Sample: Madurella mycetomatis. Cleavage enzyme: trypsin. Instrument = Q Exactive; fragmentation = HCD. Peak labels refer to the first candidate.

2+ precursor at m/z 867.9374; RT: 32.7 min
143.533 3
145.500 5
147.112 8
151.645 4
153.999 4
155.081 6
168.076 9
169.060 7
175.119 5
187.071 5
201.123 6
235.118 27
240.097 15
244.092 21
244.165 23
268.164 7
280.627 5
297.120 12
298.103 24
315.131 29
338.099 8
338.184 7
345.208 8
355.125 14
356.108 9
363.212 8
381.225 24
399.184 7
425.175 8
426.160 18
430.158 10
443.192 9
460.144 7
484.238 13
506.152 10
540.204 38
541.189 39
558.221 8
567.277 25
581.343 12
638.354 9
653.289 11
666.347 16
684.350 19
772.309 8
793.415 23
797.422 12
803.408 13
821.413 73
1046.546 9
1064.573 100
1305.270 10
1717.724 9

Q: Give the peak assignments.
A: 147.112 (y1) | 244.165 (y2) | 381.225 (y3) | 581.343 (y5) | 797.422 (y7) | 1064.573 (y10) | 315.131 (b3) | 443.192 (b4) | 558.221 (b5) | 363.212 (y3-H2O) | 1046.546 (y10-H2O) | 168.076 (b2-H2O) | 169.060 (b2-NH3) | 297.120 (b3-H2O) | 298.103 (b3-NH3) | 425.175 (b4-H2O) | 426.160 (b4-NH3) | 540.204 (b5-H2O) | 541.189 (b5-NH3) | 653.289 (b6-H2O) | 155.081 (internal PG) | 187.071 (internal GE) | 201.123 (internal TV) | 235.118 (internal HP) | 244.092 (internal QD) | 268.164 (internal IPG) | 338.184 (internal TVH) | 430.158 (internal GEQD) | 484.238 (internal PGLTD)

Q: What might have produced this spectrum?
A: QGEQDIPGLTDTVHPK [confident, 99%]

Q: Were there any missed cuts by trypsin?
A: None.